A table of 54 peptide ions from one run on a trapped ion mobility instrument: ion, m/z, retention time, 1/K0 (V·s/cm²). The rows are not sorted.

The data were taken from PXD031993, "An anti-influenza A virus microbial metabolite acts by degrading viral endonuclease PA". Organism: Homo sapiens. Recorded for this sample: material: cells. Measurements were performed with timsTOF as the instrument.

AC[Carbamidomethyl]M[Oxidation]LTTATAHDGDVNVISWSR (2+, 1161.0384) RT 46.2 min; 1/K0 = 1.326
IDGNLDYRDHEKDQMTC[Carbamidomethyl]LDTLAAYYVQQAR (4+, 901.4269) RT 67.1 min; 1/K0 = 1.067
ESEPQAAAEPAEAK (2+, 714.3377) RT 10.4 min; 1/K0 = 0.987
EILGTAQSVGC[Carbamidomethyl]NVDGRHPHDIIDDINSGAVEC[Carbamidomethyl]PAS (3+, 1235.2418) RT 54.0 min; 1/K0 = 1.264
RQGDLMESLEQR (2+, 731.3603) RT 32.7 min; 1/K0 = 1.004
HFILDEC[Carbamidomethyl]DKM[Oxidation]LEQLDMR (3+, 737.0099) RT 51.8 min; 1/K0 = 0.935
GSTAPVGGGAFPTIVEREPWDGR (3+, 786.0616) RT 59.0 min; 1/K0 = 0.937
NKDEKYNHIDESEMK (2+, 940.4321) RT 8.2 min; 1/K0 = 1.138
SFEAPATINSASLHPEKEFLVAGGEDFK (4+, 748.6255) RT 60.4 min; 1/K0 = 0.998
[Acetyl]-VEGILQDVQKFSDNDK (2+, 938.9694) RT 48.2 min; 1/K0 = 1.144
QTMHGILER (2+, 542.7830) RT 17.4 min; 1/K0 = 0.893
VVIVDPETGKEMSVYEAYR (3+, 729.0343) RT 51.7 min; 1/K0 = 1.019
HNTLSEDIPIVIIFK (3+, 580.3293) RT 79.2 min; 1/K0 = 0.892
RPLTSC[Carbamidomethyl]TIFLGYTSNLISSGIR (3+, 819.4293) RT 76.3 min; 1/K0 = 0.922
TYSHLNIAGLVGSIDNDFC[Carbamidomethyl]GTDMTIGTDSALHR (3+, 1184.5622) RT 79.5 min; 1/K0 = 1.126
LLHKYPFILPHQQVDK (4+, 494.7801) RT 34.4 min; 1/K0 = 0.807
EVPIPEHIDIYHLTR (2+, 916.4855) RT 55.8 min; 1/K0 = 1.139
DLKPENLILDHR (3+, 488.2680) RT 40.5 min; 1/K0 = 0.807
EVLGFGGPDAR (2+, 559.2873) RT 39.0 min; 1/K0 = 0.902
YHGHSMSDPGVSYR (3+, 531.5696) RT 10.7 min; 1/K0 = 0.824
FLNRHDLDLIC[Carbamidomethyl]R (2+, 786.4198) RT 39.8 min; 1/K0 = 1.085
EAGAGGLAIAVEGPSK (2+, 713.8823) RT 40.0 min; 1/K0 = 1.008
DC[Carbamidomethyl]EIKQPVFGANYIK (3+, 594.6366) RT 45.8 min; 1/K0 = 0.882
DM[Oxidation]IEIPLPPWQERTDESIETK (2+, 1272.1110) RT 65.3 min; 1/K0 = 1.328
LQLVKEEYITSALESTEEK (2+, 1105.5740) RT 59.1 min; 1/K0 = 1.270
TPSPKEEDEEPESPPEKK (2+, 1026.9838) RT 7.5 min; 1/K0 = 1.141
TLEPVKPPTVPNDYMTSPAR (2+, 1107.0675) RT 46.1 min; 1/K0 = 1.239
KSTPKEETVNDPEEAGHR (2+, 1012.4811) RT 7.0 min; 1/K0 = 1.140
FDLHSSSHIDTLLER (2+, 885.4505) RT 46.1 min; 1/K0 = 1.132
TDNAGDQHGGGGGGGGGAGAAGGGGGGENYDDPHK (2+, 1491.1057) RT 7.1 min; 1/K0 = 1.264
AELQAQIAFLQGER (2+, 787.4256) RT 59.4 min; 1/K0 = 1.049
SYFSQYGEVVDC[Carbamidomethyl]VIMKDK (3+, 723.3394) RT 69.3 min; 1/K0 = 0.994
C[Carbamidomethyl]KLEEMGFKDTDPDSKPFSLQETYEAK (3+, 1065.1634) RT 45.9 min; 1/K0 = 1.092
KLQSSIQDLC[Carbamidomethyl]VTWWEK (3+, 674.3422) RT 64.3 min; 1/K0 = 0.870
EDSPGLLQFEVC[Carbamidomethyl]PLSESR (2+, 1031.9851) RT 71.5 min; 1/K0 = 1.185
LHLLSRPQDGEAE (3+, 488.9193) RT 23.8 min; 1/K0 = 0.774
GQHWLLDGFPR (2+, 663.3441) RT 56.3 min; 1/K0 = 0.976
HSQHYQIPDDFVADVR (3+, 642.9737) RT 42.3 min; 1/K0 = 0.881
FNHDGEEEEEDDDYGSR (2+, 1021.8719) RT 10.2 min; 1/K0 = 1.122
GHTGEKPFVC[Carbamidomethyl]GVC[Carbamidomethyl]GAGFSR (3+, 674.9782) RT 28.3 min; 1/K0 = 0.880
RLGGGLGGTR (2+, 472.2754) RT 8.8 min; 1/K0 = 0.827
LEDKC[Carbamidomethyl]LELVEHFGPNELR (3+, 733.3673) RT 56.6 min; 1/K0 = 0.920
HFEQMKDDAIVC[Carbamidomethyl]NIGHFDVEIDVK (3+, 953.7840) RT 61.8 min; 1/K0 = 1.132
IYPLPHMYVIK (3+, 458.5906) RT 52.6 min; 1/K0 = 0.825
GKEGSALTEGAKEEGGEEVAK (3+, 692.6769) RT 10.7 min; 1/K0 = 0.942
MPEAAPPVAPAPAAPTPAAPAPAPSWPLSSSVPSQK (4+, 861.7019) RT 69.2 min; 1/K0 = 1.147
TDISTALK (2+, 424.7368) RT 21.7 min; 1/K0 = 0.780
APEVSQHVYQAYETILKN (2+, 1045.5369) RT 55.6 min; 1/K0 = 1.224
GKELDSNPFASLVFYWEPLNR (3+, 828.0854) RT 87.6 min; 1/K0 = 0.959
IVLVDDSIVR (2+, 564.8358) RT 49.6 min; 1/K0 = 0.900
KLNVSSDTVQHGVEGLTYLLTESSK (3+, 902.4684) RT 71.2 min; 1/K0 = 1.017
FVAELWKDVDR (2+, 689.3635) RT 51.5 min; 1/K0 = 1.022
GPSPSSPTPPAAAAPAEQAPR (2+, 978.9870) RT 25.0 min; 1/K0 = 1.155
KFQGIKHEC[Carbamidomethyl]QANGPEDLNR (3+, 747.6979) RT 11.1 min; 1/K0 = 0.912